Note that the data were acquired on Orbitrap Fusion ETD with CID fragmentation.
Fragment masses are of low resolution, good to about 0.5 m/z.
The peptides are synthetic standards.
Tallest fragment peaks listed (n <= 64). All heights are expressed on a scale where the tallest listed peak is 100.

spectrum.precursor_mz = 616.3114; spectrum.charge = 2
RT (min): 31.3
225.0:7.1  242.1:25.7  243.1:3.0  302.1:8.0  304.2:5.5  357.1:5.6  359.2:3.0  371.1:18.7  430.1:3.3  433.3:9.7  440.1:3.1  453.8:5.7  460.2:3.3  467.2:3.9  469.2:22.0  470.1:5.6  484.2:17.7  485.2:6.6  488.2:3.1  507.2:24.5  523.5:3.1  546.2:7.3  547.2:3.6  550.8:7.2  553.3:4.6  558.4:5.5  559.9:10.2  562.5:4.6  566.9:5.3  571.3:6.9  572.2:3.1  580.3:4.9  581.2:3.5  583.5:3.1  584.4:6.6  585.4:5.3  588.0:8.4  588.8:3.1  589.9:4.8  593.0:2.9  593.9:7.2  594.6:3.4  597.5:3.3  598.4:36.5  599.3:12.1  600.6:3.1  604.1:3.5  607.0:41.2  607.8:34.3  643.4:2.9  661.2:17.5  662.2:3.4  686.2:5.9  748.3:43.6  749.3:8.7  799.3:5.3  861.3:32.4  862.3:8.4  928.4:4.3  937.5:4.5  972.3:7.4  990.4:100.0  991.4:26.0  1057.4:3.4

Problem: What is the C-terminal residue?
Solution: R (arginine).

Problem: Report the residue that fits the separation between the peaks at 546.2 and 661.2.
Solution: Observed 115.0, residue mass 115.0, matched to aspartate (D).

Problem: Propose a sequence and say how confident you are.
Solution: {"LQELSDLEER": "very strong, 99%"}

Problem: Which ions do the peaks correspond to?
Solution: y8 (990.4); y6 (748.3); p-H2O++ (607.0); y7 (861.3); y8 13C (991.4); b2 (242.1); b3 (371.1); b4 (484.2); y5 (661.2); y9++ (559.9); y3 (433.3); y6 13C (749.3); y7 13C (862.3); y8-H2O (972.3); y4 (546.2); b2-NH3 (225.0); b5 (571.3); b4 13C (485.2); b6 (686.2); y2 (304.2); b7 (799.3); b5-H2O (553.3); b8 (928.4); b4-NH3 (467.2); y4 13C (547.2); b9 (1057.4); y5 13C (662.2); b5 13C (572.2)

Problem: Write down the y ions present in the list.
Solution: y2, y3, y4, y5, y6, y7, y8 and y9.

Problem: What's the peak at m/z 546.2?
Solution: The annotation at m/z 546.2 is y4, which stands for the last 4 residues (LEER), charge 1+.

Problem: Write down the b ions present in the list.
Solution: b2, b3, b4, b5, b6, b7, b8 and b9.

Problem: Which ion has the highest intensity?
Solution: m/z 990.4 represents y8, namely the last 8 residues (ELSDLEER), charge 1+.